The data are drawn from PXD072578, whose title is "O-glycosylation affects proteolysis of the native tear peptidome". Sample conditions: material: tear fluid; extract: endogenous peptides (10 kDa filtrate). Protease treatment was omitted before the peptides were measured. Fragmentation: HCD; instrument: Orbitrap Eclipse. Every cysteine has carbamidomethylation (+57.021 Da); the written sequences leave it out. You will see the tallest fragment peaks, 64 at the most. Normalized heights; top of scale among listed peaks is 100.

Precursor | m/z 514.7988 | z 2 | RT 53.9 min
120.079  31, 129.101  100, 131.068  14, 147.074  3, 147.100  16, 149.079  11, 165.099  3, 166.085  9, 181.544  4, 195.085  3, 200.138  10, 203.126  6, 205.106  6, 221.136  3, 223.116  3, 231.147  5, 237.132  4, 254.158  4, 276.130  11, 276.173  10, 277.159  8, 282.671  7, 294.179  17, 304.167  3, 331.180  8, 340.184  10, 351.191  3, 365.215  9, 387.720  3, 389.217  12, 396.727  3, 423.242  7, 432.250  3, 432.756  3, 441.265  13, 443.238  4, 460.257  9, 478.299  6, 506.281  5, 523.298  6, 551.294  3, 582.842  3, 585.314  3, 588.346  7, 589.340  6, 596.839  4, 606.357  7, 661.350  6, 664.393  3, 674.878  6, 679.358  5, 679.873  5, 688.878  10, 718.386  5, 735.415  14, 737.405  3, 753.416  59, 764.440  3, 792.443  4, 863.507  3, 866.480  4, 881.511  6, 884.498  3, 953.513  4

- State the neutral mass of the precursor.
  From (m/z − 1.00728) × 2 we get 1027.583 Da.

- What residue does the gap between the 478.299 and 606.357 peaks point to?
  Gap: 128.058 | Match: glutamine (Q) | Residue mass: 128.059

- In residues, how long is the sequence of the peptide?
  8 amino acid residues.

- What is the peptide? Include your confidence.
  FKFQLAKF (99%)

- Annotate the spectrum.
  [(120.079, "F immonium"), (166.085, "y1"), (276.173, "b2"), (294.179, "y2"), (365.215, "y3"), (389.217, "int. FQL"), (423.242, "b3"), (432.756, "y7-17^2"), (441.265, "y7^2"), (478.299, "y4"), (506.281, "precursor-17^2"), (523.298, "a4"), (551.294, "b4"), (589.340, "y5-17"), (606.357, "y5"), (718.386, "b6-17"), (735.415, "b6"), (753.416, "y6"), (863.507, "b7"), (881.511, "y7")]

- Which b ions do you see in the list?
  b2, b3, b4, b6 and b7.

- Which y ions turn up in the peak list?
  y1, y2, y3, y4, y5, y6 and y7.

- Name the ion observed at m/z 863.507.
  That peak, m/z 863.507, is b7: the first 7 residues (FKFQLAK), charge 1+.